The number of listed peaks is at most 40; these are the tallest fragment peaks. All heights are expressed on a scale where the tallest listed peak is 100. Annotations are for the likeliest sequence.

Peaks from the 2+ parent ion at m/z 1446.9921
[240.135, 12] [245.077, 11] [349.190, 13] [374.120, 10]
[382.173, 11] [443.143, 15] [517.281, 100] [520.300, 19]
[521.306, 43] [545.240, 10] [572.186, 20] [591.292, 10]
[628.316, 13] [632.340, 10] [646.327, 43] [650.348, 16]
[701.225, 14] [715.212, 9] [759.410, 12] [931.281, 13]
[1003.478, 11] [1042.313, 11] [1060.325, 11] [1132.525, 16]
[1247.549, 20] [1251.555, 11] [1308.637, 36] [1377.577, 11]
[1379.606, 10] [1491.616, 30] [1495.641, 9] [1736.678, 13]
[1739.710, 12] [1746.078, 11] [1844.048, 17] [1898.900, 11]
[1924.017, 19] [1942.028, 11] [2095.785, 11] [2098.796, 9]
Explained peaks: y3 at 349.190, y5 at 517.281, y6 at 646.327, y7 at 759.410, y9 at 1003.478, y10 at 1132.525, y11 at 1247.549, y13 at 1491.616, y6-H2O at 628.316, b4-H3PO4 at 443.143, b5-H3PO4 at 572.186, b6-H3PO4 at 701.225, b8-H3PO4 at 931.281, b9-H3PO4 at 1060.325, PAA internal at 240.135, ED internal at 245.077, EED internal at 374.120
Best match: S[Phospho]EEDEEDDEDEDEDEDEIEPAAMK (prob. 0.99)
Formula: C109H162N25O63PS; Precursor error: -0.1 ppm; Source protein: Nucleolin (NCL, P19338); Protein's organism: Homo sapiens; Neutral mass: 2891.970 Da; Cleavage: one end was not made by the enzyme; Stretches of unproven order: S1-E11, D12-E13, D16-E17, P20-A21, A22-K24

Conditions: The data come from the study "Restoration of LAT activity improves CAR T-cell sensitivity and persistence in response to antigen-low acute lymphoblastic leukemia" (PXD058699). Sample from Homo sapiens. Peptides were produced with trypsin as the protease. Instrument used: Q Exactive HF-X. The software merged each recognised isotope cluster into one peak at charge 1.